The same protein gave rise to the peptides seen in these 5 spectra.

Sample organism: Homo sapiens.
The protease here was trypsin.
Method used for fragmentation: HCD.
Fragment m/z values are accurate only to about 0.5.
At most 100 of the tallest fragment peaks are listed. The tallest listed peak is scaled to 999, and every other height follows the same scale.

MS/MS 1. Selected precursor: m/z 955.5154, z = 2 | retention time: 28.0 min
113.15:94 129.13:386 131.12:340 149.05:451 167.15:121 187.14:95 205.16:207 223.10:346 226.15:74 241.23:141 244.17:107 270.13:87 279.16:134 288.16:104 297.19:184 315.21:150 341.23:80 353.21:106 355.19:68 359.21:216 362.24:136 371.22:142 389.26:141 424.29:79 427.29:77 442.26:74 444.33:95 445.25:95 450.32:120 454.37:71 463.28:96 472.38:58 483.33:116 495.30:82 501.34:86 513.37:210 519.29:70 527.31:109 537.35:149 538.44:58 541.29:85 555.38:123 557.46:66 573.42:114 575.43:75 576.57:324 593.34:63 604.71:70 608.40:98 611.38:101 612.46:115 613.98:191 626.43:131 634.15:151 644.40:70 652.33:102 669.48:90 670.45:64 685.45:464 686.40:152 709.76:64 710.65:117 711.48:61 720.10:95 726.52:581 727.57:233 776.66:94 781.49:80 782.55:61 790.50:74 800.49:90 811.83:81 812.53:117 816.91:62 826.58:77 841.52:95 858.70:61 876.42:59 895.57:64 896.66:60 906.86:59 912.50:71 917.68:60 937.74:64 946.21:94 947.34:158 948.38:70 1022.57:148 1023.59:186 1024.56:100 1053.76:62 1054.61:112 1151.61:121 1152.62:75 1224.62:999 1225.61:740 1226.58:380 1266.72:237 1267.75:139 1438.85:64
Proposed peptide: SSIALTAPDAAADPKEKPK (very strong, 99%)
Matched peaks:
y6	726.52
y1-H2O	129.13
y11-H2O++	576.57
y12	1266.72
y6 iso1	727.57
b4	359.21
y12++	634.15
y12 iso1	1267.75
b7-H2O	626.43
b6-H2O	555.38
y11-H2O	1151.61
y4-H2O or y9-H2O++	483.33
y5-NH3	612.46
b6	573.42
y10	1054.61
y2	244.17
b3	288.16
y5-H2O	611.38
a5	444.33
y14++	720.10
y7	841.52
y15++	776.66
y13++	669.48
b3-H2O	270.13
y4	501.34
b4-H2O	341.23
y2-H2O	226.15
b5-H2O	454.37
y8	912.50
b7	644.40
y3-NH3	355.19
y8-NH3	895.57
y14	1438.85
b5	472.38

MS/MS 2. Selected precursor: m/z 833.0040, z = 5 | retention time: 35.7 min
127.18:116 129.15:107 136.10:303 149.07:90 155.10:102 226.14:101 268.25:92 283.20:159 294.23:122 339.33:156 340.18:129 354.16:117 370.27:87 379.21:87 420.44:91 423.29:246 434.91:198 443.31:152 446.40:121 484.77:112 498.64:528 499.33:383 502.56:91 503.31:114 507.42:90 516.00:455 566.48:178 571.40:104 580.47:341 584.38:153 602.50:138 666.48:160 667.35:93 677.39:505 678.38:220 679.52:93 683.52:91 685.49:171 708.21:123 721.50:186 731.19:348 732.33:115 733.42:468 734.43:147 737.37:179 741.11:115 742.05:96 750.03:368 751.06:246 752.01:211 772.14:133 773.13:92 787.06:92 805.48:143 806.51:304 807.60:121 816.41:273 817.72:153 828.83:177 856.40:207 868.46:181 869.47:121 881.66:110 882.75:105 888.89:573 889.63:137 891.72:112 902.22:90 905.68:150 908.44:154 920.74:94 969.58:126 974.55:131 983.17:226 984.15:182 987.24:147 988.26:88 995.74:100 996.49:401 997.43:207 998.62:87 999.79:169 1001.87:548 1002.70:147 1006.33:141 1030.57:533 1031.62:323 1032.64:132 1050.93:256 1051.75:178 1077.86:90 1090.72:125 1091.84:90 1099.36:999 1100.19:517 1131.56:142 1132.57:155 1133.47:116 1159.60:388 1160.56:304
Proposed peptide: RHEPYGQQYPGQGPPSGQPPYGGHQPGLYPQQPNYKR (very strong, 99%)
Matched peaks:
y19++	1099.36
y24+++	888.89
y28+++	1001.87
y8	1030.57
b8++	498.64
y5	677.39
y19+++	733.42
y8++	516.00
b8	996.49
b9	1159.60
b13++	750.03
y12++	731.19
y4 or b9++	580.47
b9 iso1	1160.56
imm(Y)	136.10
b3	423.29
b18++	983.17
y5 iso1	678.38
b8 iso1	997.43
b7++	434.91
b12++	721.50
b7	868.46
y6	805.48
a9	1131.56
b2	294.23
b7 iso1	869.47
b4-NH3	503.31
a1	129.15

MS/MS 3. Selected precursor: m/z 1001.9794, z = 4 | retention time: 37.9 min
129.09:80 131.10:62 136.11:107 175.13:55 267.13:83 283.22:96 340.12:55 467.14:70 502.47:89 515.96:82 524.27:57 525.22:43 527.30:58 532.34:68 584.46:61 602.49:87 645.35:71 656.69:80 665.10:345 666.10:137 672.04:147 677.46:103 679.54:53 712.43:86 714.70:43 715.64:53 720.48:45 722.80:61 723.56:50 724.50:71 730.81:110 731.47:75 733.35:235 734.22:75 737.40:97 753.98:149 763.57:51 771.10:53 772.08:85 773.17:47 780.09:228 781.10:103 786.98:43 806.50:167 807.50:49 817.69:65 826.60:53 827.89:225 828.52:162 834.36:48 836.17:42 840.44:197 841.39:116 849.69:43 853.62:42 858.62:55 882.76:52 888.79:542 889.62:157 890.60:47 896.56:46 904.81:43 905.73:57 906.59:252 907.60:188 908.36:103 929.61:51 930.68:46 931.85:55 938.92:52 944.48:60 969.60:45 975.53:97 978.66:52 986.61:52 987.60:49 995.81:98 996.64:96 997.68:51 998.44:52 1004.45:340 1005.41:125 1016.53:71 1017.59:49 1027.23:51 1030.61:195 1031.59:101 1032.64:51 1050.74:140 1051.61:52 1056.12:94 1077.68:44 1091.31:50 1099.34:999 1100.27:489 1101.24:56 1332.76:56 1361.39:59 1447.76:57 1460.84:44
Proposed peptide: HEPYGQQYPGQGPPSGQPPYGGHQPGLYPQQPNYKR (very strong, 99%)
Matched peaks:
y19++	1099.34
y24+++	888.79
y19+++	733.35
b7	840.44
y8	1030.61
b23+++	806.50
b12++	672.04
y18++	1050.74
b7 iso1	841.39
imm(Y)	136.11
y5	677.46
y8 iso1	1031.59
a8	975.53
y29+++	1056.12
b8++	502.47
b6	712.43
b2	267.13
y8++	515.96
b5	584.46
b4	527.30
y1	175.13
b13++	720.48
y12	1460.84

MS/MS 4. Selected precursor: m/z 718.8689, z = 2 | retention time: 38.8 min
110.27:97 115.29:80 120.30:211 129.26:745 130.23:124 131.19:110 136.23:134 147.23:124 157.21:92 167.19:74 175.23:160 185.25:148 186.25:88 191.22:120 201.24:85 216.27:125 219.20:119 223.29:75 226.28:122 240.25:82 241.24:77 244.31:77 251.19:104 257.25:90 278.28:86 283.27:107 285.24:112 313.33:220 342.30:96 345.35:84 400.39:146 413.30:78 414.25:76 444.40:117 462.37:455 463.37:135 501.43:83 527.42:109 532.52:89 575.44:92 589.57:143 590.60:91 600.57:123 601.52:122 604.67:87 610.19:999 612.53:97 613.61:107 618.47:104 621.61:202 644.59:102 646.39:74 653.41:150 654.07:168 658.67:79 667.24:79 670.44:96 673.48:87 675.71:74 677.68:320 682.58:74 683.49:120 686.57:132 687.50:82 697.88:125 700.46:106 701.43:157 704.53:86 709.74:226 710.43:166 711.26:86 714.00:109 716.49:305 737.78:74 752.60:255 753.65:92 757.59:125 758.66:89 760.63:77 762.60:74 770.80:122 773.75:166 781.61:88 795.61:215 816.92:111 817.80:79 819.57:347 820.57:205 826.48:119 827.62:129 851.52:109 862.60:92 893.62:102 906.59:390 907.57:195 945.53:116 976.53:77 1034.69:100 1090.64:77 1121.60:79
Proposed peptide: MSPSKSPFLPSMK (very strong, 99%)
Matched peaks:
y11++	610.19
y1-H2O	129.26
y4	462.37
y8	906.59
y7	819.57
imm(F)	120.30
y7 iso1	820.57
y8 iso1	907.57
y4 iso1	463.37
y1	147.23
a2	191.22
b2	219.20
b6	618.47
y9	1034.69
y5	575.44
b8	862.60
y2	278.28
b2-H2O	201.24
y10	1121.60

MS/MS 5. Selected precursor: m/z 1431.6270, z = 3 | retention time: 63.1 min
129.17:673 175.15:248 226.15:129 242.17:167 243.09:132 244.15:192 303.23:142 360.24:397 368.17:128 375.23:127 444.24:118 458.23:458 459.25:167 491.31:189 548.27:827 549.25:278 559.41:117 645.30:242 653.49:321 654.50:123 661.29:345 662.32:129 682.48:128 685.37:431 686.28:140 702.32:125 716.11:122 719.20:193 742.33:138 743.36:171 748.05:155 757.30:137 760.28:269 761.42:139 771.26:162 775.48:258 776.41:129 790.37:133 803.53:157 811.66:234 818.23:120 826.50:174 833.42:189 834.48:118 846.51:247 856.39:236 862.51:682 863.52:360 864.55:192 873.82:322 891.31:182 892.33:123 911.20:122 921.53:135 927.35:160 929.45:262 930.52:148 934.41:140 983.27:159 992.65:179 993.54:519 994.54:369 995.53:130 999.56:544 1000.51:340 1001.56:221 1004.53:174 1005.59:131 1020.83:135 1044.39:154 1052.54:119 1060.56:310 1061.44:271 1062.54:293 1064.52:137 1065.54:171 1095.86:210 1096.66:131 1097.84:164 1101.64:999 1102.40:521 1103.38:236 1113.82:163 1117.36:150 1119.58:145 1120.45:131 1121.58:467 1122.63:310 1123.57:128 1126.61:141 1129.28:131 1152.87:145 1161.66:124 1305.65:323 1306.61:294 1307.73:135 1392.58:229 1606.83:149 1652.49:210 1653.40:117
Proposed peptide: KVPGSSEPFMTQGQMPNSSMQDMYNQSPSGAMSNLGMGQR (very strong, 99%)
Matched peaks:
y5	548.27
y8	862.51
y9	993.54
y11	1121.58
b7	685.37
y3	360.24
y9 iso1	994.54
y8 iso1	863.52
y6	661.29
y13	1305.65
y13++	653.49
b10	1060.56
y11 iso1	1122.63
y13 iso1	1306.61
y5 iso1	549.25
b9	929.45
y7	775.48
y1	175.15
y14	1392.58
y4	491.31
b15++	803.53
b9 iso1	930.52
y2	303.23
b7 iso1	686.28
y10	1064.52
y7 iso1	776.41
y6 iso1	662.32
b11	1161.66
b20-H2O++	1052.54

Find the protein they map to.
AT-rich interactive domain-containing protein 1B (ARID1B, Q8NFD5).